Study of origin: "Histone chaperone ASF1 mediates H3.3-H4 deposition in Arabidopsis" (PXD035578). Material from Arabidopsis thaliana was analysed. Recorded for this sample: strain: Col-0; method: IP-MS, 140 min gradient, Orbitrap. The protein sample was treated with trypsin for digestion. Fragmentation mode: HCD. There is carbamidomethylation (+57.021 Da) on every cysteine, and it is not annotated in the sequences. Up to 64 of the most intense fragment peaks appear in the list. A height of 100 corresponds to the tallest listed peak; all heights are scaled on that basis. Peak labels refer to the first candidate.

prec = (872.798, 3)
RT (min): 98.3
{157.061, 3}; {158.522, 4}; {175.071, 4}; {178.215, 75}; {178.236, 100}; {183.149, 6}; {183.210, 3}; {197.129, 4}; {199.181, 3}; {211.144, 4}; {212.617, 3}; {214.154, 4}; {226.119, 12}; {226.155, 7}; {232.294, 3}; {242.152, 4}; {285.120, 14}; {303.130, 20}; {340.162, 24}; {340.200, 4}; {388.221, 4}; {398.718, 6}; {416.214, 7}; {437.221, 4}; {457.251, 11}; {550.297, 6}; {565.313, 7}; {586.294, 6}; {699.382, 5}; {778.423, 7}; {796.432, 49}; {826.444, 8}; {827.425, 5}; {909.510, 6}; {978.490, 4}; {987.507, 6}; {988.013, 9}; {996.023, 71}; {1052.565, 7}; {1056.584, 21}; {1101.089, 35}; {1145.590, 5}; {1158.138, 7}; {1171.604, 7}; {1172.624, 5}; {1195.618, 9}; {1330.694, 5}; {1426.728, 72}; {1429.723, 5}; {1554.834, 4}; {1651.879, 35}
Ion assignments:
y5: 457.251
y6 +E: 586.294
y7 +L: 699.382
y8 +P: 796.432
y8^2: 398.718
y9 +L: 909.510
y10 +F: 1056.584
y11 +D: 1171.604
y14 +PSA: 1426.728
y15 +K: 1554.834
y16 +P: 1651.879
y16^2: 826.444
y19^2 +PQN: 996.023
y20^2 +L: 1052.565
y21^2 +P: 1101.089
b2 +SS: 175.071
b3 +Q: 303.130
b4 +L: 416.214
y8-18: 778.423
y19-17^2: 987.507
b2-18: 157.061
b3-18: 285.120
a4: 388.221
internal LP-28: 183.149
internal LP: 211.144
internal QL-28: 214.154
internal PQ: 226.119
internal PK: 226.155
internal QL: 242.152
internal PQN: 340.162
internal NPK: 340.200
internal PLPQN: 550.297
internal PQNPK: 565.313
y19-17^2 M+1: 988.013
Hits: {"SSQLPLPQNPKPSADFLPLEGGPAR": "high, 99%"}
Elemental formula: C117H186N32O36; Calculated mass: 2615.3708 Da; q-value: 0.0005; Taxon: Arabidopsis thaliana